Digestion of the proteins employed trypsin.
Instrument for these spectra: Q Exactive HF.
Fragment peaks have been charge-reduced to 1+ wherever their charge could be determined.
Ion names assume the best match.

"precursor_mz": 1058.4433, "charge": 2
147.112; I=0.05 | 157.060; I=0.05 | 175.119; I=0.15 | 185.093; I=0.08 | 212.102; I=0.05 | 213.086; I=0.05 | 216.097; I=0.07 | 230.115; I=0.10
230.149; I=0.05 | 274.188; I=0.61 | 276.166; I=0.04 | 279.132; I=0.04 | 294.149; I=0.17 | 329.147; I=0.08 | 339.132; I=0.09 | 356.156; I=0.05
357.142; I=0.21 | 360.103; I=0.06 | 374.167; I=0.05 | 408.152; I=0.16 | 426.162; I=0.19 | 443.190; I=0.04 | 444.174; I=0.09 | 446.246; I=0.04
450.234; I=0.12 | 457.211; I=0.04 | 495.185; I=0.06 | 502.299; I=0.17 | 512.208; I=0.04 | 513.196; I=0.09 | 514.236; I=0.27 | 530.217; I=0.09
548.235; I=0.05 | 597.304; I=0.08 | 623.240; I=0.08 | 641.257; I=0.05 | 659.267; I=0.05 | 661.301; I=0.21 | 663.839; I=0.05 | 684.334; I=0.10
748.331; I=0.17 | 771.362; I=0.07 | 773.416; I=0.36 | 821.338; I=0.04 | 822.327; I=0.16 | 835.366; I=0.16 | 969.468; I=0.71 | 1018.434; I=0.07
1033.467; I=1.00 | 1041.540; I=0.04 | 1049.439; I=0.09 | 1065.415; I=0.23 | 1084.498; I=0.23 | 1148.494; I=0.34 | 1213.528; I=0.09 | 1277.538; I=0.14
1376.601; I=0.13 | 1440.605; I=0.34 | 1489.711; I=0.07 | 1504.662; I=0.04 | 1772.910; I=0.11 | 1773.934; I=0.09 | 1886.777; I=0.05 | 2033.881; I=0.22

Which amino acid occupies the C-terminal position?
Residue: lysine (K).

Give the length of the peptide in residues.
The peptide is 19 residues long.

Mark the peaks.
- 147.112: y1
- 294.149: y2
- 457.211: y3
- 514.236: y4
- 661.301: y5
- 748.331: y6
- 835.366: y7
- 1033.467: y9
- 1148.494: y10
- 1277.538: y11
- 1440.605: y12
- 1886.777: y17
- 230.115: b2
- 374.167: b4
- 548.235: b6
- 230.149: y2-64
- 450.234: y4-64
- 597.304: y5-64
- 684.334: y6-64
- 771.362: y7-64
- 969.468: y9-64
- 1084.498: y10-64
- 1376.601: y12-64
- 1504.662: y13-64
- 212.102: b2-18
- 213.086: b2-17
- 356.156: b4-18
- 357.142: b4-17
- 443.190: b5-18
- 444.174: b5-17
- 530.217: b6-18
- 659.267: b7-17
- 821.338: b8-18
- 822.327: b8-17
- 1065.415: b10-18
- 1049.439: prec-18(2+)
- 216.097: internal-SQ

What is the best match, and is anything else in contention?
{"QTGSSSQYEDPTSSFGYM[Oxidation]K": "99%"}

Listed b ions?
b2, b4 and b6.

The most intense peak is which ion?
m/z 1033.467 is due to y9, that is, the last 9 residues (PTSSFGYMK), charge 1+.

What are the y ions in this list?
y1, y2, y3, y4, y5, y6, y7, y9, y10, y11, y12 and y17.